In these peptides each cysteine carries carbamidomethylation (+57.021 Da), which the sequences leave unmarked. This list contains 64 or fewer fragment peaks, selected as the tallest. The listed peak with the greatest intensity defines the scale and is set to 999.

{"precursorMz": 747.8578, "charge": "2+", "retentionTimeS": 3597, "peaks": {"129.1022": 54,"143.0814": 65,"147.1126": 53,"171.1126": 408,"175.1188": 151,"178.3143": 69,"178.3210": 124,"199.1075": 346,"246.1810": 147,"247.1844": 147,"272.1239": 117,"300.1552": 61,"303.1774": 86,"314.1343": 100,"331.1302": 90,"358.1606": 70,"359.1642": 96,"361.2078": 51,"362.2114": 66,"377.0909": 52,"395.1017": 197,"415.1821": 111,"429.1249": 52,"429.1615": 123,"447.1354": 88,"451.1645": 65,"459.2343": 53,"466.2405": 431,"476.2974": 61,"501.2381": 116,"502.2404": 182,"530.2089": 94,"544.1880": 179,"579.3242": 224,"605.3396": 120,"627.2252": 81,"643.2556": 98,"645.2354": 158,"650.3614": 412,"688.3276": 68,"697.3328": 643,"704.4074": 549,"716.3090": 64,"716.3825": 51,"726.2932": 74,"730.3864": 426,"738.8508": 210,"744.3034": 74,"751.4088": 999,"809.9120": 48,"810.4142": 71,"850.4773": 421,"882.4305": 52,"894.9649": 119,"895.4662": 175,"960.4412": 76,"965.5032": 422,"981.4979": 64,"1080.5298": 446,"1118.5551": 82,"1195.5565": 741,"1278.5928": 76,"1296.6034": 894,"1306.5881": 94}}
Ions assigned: a2 171.11, y1 175.12, b2 199.11, b3 300.16, y2 303.18, PTD internal 314.13, b4 415.18, PTDD internal 429.16, TDDD internal 447.14, y3 466.24, b5 530.21, PTDDD internal 544.19, y4 579.32, b6-H2O 627.23, PTDDDV internal 643.26, b6 645.24, y5 650.36, y12-H2O++ 688.33, y12++ 697.33, a7 716.31, b7-H2O 726.29, parent-H2O++ 738.85, b7 744.30, y6 751.41, y7 850.48, y8 965.50, y9 1080.53, y10 1195.56, y11-H2O 1278.59, y11 1296.60
First choice: TPTDDDVTAIYQR [high, 99%]
Theoretical neutral mass: 1493.6998 Da
Precursor mass error: +0.8 ppm
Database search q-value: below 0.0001

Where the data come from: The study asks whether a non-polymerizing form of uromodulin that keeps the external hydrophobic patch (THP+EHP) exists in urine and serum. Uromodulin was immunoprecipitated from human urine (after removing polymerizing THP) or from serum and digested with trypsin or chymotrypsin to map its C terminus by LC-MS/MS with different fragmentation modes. Conditions of this sample: organism: Homo sapiens; method: Orbitrap Fusion Lumos, trypsin digest, EThcD. Proteins were digested with trypsin. Fragmentation type: HCD.